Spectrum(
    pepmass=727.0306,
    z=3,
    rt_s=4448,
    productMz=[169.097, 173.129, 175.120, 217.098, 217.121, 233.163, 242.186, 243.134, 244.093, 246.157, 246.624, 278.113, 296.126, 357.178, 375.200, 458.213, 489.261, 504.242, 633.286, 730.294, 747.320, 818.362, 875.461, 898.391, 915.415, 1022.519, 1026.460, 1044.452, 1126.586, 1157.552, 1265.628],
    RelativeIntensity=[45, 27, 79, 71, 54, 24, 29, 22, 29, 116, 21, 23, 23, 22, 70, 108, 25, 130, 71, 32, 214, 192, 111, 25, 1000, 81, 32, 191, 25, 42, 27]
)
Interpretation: LKNYLGADFLEPANEEEAR
Chance of being right: 0.99
Other possibilities: none in contention
Mods: none
Molecular formula: C96H147N25O33
Calculated mass: 2178.0593 Da
Mass error: +4.9 ppm
Share of listed intensity explained: 90%
Taxon: Streptococcus mutans
Measured neutral mass: 2178.070 Da
Assignments:
169.097,internal-PA
175.120,y1
242.186,b2
243.134,internal-LE
244.093,internal-NE
246.157,y2
278.113,internal-NY
357.178,internal-LGAD
375.200,y3
458.213,y8^2
504.242,y4
633.286,y5
730.294,y6-NH3
747.320,y6
818.362,y7
875.461,b8
898.391,y8-NH3
915.415,y8
1022.519,b9
1026.460,y9-H2O
1044.452,y9
1157.552,y10

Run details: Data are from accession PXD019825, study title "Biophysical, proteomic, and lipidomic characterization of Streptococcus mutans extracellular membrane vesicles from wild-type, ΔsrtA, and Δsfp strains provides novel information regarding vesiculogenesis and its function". Origin (species): Streptococcus mutans serotype C. The sample: material: cytoplasmic membrane; medium: Terleckyj defined medium; genotype: srtA deletion. The proteins underwent trypsin digestion. Spectra were acquired on Q Exactive HF.